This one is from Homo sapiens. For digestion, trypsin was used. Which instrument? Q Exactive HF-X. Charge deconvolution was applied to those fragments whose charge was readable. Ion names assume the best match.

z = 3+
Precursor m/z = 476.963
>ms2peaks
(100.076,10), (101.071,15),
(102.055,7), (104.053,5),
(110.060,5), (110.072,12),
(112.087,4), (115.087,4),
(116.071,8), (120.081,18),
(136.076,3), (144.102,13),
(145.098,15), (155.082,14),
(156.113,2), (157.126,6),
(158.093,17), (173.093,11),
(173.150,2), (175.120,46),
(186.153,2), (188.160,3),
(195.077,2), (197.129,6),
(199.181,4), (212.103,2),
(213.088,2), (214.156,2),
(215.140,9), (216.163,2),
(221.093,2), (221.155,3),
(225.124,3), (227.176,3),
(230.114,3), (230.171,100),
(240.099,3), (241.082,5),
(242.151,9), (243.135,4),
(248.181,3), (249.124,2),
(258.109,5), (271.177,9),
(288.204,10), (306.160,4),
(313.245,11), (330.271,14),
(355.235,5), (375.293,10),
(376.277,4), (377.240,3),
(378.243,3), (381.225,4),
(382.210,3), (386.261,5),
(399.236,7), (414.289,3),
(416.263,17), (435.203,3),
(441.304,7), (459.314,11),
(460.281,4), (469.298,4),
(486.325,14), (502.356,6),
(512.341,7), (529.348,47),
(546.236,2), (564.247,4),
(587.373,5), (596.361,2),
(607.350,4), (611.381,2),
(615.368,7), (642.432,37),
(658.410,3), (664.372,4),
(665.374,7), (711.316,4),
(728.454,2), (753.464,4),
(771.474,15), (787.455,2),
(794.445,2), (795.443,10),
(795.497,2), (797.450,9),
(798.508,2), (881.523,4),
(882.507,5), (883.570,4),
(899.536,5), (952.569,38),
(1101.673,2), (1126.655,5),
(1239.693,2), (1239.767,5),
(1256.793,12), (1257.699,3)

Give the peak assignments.
175.120  y1
288.204  y2
416.263  y3
529.348  y4
642.432  y5
771.474  y6
899.536  y7
1256.793  y8
173.093  b2
658.410  b4
787.455  b5
158.093  y1-NH3
271.177  y2-NH3
399.236  y3-NH3
753.464  y6-H2O
377.240  y6-H2O++
881.523  y7-H2O
882.507  y7-NH3
1239.767  y8-NH3
155.082  b2-H2O
512.341  b3-H2O
145.098  a2
502.356  a3
355.235  int LLQ
587.373  int TK(tmt)Q
615.368  int K(tmt)QE
728.454  int K(tmt)QEL
101.071  immonium Q
102.055  immonium E
112.087  immonium R-NH3
230.171  intact tag

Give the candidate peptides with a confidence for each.
1. ATK(tmt)QELLQLR - 0.99

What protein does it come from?
Cingulin (CGN, Q9P2M7), residues 584 to 593.